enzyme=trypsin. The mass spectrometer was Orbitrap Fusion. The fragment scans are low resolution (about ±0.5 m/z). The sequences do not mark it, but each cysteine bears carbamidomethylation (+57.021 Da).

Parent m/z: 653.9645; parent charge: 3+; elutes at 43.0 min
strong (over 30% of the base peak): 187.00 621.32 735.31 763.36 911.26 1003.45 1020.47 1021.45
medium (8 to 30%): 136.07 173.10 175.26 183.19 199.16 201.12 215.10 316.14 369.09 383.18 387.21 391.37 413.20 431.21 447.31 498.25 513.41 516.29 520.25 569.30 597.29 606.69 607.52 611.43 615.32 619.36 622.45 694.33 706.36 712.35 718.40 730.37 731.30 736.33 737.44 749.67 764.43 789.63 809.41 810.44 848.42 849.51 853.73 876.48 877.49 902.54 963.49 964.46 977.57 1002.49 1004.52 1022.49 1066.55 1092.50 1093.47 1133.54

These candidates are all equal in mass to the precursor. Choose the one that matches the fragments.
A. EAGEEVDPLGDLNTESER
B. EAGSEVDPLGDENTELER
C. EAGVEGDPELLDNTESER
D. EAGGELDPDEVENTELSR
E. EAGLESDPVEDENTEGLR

A
Tally of matched b and y ions: 14 for A, 3 for B, 8 for C, 3 for D and 4 for E.

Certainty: near certain, 99%
Peaks accounted for: y1 (175.26) | y3 (391.37) | y4 (520.25) | y5 (621.32) | y6 (735.31) | y7 (848.42) | y8 (963.49) | y9 (1020.47) | y10 (1133.54) | b2 (201.12) | b4 (387.21) | b5 (516.29) | b6 (615.32) | b7 (730.37) | y9-18 (1002.49) | y9-17 (1003.45) | b5-18 (498.25) | b6-18 (597.29) | b8-18 (809.41) | a2 (173.10) | y5 13C (622.45) | b7 13C (731.30) | y6 13C (736.33) | b8-18 13C (810.44) | y7 13C (849.51) | y8 13C (964.46) | y9-17 13C (1004.52) | y9 13C (1021.45)